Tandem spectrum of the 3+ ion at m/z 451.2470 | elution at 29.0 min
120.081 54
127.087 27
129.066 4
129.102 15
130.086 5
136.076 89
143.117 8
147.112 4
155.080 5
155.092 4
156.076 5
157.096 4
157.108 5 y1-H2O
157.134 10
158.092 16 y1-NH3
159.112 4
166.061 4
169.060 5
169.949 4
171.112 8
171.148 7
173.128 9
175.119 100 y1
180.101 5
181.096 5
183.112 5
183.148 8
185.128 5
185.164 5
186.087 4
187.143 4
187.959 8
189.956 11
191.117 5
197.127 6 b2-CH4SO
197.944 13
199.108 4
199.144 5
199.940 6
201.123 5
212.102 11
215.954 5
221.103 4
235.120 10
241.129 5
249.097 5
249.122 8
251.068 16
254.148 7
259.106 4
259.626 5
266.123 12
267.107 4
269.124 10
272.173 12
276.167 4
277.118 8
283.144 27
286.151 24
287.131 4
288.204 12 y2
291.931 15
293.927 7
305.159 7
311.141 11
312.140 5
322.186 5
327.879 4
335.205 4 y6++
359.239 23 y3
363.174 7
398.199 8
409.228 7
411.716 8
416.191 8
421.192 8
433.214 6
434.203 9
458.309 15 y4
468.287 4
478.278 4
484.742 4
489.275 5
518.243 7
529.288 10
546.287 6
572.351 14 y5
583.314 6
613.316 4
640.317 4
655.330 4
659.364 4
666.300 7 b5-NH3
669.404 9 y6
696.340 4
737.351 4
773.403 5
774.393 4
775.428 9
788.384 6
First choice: LM[+15.9949]HK[+43.0058]NPNVALR (moderate, 80%); [+43.0058]-LM[+15.9949]HKNPNVALR (very weak, 5%)
Same sequence; the site is what is uncertain.
Protein's organism: Salpingoeca rosetta; Precursor neutral mass: 1350.719 Da

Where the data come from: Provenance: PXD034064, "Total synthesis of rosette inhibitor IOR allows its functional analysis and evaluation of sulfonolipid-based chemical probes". Protein cleavage by trypsin.